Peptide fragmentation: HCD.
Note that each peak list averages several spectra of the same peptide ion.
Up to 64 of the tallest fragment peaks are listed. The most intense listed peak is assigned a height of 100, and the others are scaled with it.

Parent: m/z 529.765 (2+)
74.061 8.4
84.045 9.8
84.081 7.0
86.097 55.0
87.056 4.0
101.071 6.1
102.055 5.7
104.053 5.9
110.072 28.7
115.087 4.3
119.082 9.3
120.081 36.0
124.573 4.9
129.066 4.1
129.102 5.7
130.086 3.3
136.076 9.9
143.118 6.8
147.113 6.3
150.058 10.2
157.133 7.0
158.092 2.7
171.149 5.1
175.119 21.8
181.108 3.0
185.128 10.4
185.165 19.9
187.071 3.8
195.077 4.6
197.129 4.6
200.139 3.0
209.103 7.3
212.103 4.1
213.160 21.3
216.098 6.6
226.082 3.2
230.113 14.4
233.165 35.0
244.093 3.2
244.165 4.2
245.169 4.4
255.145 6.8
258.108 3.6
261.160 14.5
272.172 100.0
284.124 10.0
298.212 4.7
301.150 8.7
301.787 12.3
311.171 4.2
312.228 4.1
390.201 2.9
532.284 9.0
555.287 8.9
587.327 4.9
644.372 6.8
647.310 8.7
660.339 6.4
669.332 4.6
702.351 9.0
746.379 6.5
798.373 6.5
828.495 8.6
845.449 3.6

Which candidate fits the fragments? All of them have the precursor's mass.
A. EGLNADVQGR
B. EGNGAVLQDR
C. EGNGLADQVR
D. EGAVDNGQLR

Option D: EGAVDNGQLR. Matched b and y ions per candidate: 2 for A, 2 for B, 2 for C and 5 for D.

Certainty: highly likely
Fragment ions:
86.097: imm(L/I)
175.119: y1+
230.113: a3+
84.045: imm(E-H2O)
702.351: y6+
101.071: imm(Q)
102.055: a1+
587.327: y5+
87.056: imm(N)
187.071: b2+
258.108: b3+
158.092: y1-NH3+
Likely co-fragmented peptide: FLENPADPR (2+), giving b2+ 261.160, y2+ 272.172, b3+ 390.201, y5+ 555.287, y6+ 669.332, y7+ 798.373